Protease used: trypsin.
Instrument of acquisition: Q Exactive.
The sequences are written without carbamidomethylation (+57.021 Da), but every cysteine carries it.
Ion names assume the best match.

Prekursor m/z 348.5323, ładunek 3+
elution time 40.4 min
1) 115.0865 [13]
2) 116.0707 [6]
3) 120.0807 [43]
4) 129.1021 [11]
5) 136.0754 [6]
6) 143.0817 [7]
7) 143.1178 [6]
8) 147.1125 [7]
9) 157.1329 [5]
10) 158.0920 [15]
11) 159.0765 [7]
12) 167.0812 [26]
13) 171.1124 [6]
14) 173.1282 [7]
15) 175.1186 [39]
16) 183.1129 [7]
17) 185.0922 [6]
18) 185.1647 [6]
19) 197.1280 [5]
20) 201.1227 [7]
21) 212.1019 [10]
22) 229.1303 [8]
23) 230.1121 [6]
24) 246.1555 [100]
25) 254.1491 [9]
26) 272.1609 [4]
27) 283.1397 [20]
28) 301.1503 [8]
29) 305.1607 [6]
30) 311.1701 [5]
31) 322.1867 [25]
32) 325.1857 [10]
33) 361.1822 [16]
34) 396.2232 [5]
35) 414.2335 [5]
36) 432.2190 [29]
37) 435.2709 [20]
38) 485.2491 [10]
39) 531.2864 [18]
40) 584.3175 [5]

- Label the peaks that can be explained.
  - y1+, 175.12
- y2+, 246.16
- y3+, 361.18
- y4+, 432.22
- y5+, 531.29
- b2+, 143.08
- b5+, 414.23
- y1-NH3+, 158.09
- y2-NH3+, 229.13
- b4-H2O+, 325.19
- b5-H2O+, 396.22
- a2+, 115.09
- int(AV-CO), 143.12
- int(SA), 159.08
- int(AV), 171.11
- int(LS-CO), 173.13
- int(LS-H2O), 183.11
- int(LS), 201.12
- int(ALS-H2O), 254.15
- int(ALS), 272.16

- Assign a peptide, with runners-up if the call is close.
  AALSAVVADAR (confident)

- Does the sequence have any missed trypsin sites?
  No.